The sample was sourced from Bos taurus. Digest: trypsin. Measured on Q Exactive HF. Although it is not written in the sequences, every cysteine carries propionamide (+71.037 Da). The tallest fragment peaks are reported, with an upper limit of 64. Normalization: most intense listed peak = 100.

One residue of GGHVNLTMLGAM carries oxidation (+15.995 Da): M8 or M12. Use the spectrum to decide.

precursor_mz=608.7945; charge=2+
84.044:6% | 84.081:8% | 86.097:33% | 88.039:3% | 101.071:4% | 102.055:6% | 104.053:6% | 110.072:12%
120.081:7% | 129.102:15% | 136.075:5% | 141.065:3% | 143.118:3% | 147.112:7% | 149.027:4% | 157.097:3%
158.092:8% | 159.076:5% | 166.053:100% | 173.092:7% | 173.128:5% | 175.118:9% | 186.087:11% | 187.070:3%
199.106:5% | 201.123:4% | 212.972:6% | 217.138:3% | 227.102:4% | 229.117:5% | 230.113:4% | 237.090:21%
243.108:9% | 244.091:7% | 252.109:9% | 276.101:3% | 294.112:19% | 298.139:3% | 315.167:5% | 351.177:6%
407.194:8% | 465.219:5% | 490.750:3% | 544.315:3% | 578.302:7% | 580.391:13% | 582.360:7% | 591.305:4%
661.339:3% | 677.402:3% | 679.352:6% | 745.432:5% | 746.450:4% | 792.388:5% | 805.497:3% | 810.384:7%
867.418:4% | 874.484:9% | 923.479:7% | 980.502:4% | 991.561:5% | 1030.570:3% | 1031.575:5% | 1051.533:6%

Modified at M12: GGHVNLTMLGAM[Oxidation]. Evidence: y1 at 166.053, y2 at 237.090 and y3 at 294.112. Fits M12. Does not fit M8.

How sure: 99%
Ion assignments: y1 at 166.05, Imm-L/I at 86.10, y2 at 237.09, y3 at 294.11, Imm-H at 110.07, b3 at 252.11, y4 at 407.19, b9 at 923.48, b8 at 810.38, y2-CH4SO at 173.09, b6 at 578.30, b7 at 679.35, b4 at 351.18, y1-CH4SO at 102.06, b11 at 1051.53, Imm-M at 104.05, b8-H2O at 792.39, b5 at 465.22, y3-CH4SO at 230.11, b10 at 980.50, b10²⁺ at 490.75, y3-H2O at 276.10, b7-H2O at 661.34